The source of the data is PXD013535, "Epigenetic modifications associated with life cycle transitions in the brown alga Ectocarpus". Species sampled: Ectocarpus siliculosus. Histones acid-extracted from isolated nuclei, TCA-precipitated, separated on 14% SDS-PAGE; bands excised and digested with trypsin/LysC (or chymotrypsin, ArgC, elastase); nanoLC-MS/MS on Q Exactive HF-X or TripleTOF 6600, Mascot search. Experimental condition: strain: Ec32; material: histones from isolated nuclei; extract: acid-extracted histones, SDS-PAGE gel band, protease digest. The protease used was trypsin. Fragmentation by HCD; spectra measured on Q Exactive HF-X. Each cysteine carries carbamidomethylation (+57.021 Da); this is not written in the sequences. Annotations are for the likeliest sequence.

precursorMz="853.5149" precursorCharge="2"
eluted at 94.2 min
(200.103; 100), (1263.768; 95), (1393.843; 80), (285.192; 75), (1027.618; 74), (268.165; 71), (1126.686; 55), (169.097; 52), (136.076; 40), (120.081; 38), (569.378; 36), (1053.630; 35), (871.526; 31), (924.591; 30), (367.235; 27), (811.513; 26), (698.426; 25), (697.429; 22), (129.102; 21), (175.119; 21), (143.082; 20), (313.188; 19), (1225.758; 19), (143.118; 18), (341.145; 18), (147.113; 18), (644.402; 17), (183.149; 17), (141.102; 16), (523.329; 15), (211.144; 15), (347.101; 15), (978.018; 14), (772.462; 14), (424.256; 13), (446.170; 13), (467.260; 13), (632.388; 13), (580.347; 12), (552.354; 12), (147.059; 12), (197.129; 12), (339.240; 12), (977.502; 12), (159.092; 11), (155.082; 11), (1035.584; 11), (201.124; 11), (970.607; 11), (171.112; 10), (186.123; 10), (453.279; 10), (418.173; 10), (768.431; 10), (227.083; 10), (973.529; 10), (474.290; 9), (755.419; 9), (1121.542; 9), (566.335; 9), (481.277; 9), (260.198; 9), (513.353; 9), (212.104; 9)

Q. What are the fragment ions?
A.
b3: 200.103
y14: 1393.843
a4: 285.192
y10: 1027.618
internal GLP: 268.165
y11: 1126.686
y8: 871.526
internal PAVV: 367.235
y14(2+): 697.429
y1-H2O: 129.102
b2: 143.082
b4: 313.188
y12: 1225.758
y1: 147.113
y6: 644.402
internal PAVVGV: 523.329
y7: 772.462
internal PAVVG: 424.256
b7: 580.347
a7: 552.354
y9: 970.607
y4: 474.290
b6: 481.277
y2: 260.198

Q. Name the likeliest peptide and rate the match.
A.
1) AAGLPAVVGVVQGLDVLK 99%

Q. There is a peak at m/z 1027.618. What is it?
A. The peak at m/z 1027.618 is the ion y10, which here means the last 10 residues (GVVQGLDVLK), charge 1+.

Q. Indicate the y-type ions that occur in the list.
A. y1, y2, y4, y6, y7, y8, y9, y10, y11, y12 and y14.

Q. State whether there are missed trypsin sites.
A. There are none.

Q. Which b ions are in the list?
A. b2, b3, b4, b6 and b7.